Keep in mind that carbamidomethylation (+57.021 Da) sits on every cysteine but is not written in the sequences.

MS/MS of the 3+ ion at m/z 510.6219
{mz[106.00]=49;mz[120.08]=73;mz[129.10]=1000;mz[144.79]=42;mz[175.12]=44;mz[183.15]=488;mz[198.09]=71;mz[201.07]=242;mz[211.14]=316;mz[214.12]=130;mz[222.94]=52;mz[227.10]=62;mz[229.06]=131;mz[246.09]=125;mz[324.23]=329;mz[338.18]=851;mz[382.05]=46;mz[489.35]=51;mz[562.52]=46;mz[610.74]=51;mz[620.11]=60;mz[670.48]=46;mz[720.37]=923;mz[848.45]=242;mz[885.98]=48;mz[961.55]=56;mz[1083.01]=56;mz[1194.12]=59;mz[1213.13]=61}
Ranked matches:
* MNPILLKPLGDYR 99%
Modifications: none
Chemical formula: C70H116N18O18S
Monoisotopic mass: 1528.8436 Da
Intensity explained: 61%
Cleavages seen: 6 of 12
Protein's organism: Nitrososphaera viennensis
Residues whose order the peaks leave open: M1-N2, P3-L5, P8-D11
Fragment annotation: 720.37 (y6), 338.18 (y2), 183.15 (internal PI-CO), 324.23 (internal PIL), 211.14 (internal PI), 848.45 (y7), 229.06 (b2-NH3), 246.09 (b2), 961.55 (y8), 175.12 (y1)

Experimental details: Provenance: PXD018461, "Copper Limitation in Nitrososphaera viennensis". The sample analysed here came from Nitrososphaera viennensis EN76. The sample: strain: EN76; material: cells; treatment: copper limitation (TETA chelator); time: 13 days; extract: TRIzol protein extract. Peptides were generated by digestion with trypsin. Instrument | Q Exactive Plus. Fragment peaks have been charge-reduced to 1+ wherever their charge could be determined.